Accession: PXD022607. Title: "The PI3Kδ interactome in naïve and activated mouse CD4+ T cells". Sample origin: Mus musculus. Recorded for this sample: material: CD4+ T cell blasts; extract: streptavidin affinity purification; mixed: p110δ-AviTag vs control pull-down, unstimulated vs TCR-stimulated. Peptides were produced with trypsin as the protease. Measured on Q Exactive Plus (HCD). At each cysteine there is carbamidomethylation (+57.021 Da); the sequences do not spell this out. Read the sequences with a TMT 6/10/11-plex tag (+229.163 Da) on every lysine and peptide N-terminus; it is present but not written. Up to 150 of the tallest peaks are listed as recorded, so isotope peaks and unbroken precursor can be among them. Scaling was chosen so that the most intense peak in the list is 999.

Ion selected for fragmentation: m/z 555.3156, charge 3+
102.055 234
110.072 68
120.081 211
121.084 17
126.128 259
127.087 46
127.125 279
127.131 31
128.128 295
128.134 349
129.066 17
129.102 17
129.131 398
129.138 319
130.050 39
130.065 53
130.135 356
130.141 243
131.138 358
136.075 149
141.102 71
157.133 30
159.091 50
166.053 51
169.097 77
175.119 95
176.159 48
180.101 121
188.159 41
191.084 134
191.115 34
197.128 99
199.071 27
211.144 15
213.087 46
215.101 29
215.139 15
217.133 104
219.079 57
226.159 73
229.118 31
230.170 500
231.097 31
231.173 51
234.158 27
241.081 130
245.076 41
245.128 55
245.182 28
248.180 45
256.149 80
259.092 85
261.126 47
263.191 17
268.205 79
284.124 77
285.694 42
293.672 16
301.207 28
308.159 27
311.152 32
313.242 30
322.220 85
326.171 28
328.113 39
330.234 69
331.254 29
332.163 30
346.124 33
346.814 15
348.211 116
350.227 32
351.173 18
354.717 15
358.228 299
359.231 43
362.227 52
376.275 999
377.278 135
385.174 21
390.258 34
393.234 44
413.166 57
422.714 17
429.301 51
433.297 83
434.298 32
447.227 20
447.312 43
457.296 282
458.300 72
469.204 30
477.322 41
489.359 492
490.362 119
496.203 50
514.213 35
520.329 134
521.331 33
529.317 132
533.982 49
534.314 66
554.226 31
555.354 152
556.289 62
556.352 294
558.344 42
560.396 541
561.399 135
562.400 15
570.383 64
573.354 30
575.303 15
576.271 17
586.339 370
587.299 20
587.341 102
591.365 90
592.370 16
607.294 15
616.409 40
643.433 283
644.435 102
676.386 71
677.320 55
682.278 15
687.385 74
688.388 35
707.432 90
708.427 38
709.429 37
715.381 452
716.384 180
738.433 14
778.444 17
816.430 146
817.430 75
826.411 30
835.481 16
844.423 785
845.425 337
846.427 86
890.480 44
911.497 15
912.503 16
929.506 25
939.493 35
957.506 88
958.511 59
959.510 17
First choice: QVEEEIM[Oxidation]ALK (99%)
PTMs: oxidation on M7 | Formula: C67[13C]8H128N14[15N]2O23S | Precursor mass error: -1.1 ppm | Bond coverage: 9 of 9 | Protein: Plectin (Plec, Q9QXS1) | Protein positions: 2067-2076 | Order not fixed by the main ion series: none
Peak labels:
| m/z | ion |
|---|---|
| 376.28 | y1 |
| 489.36 | y2 |
| 245.18 | y2++ |
| 560.40 | y3 |
| 707.43 | y4 |
| 358.23 | b1 |
| 457.30 | b2 |
| 586.34 | b3 |
| 715.38 | b4 |
| 844.42 | b5 |
| 957.51 | b6 |
| 643.43 | y4-CH4SO |
| 826.41 | b5-H2O |
| 939.49 | b6-H2O |
| 330.23 | a1 |
| 429.30 | a2 |
| 558.34 | a3 |
| 687.39 | a4 |
| 816.43 | a5 |
| 929.51 | a6 |
| 533.98 | prec-CH4SO+++ |
| 191.08 | M[Oxidation]A-CO internal |
| 219.08 | M[Oxidation]A internal |
| 229.12 | VE internal |
| 231.10 | EE-CO internal |
| 241.08 | EE-H2O internal |
| 259.09 | EE internal |
| 261.13 | IM[Oxidation] internal |
| 332.16 | IM[Oxidation]A internal |
| 102.06 | immonium E |
| 230.17 | cleaved tag |
| 126.13 | reporter ion |
| 127.13 | reporter ion |
| 127.13 | reporter ion |
| 128.13 | reporter ion |
| 128.13 | reporter ion |
| 129.13 | reporter ion |
| 129.14 | reporter ion |
| 130.14 | reporter ion |
| 130.14 | reporter ion |
| 131.14 | reporter ion |
| 231.17 | cleaved tag 13C |
| 359.23 | b1 13C |
| 377.28 | y1 13C |
| 458.30 | b2 13C |
| 490.36 | y2 13C |
| 534.31 | prec-CH4SO+++ 13C |
| 561.40 | y3 13C |
| 562.40 | y3 13C2 |
| 587.34 | b3 13C |
| 644.44 | y4-CH4SO 13C |
| 688.39 | a4 13C |
| 716.38 | b4 13C |
| 817.43 | a5 13C |
| 845.43 | b5 13C |
| 846.43 | b5 13C2 |
| 958.51 | b6 13C |
| 959.51 | b6 13C2 |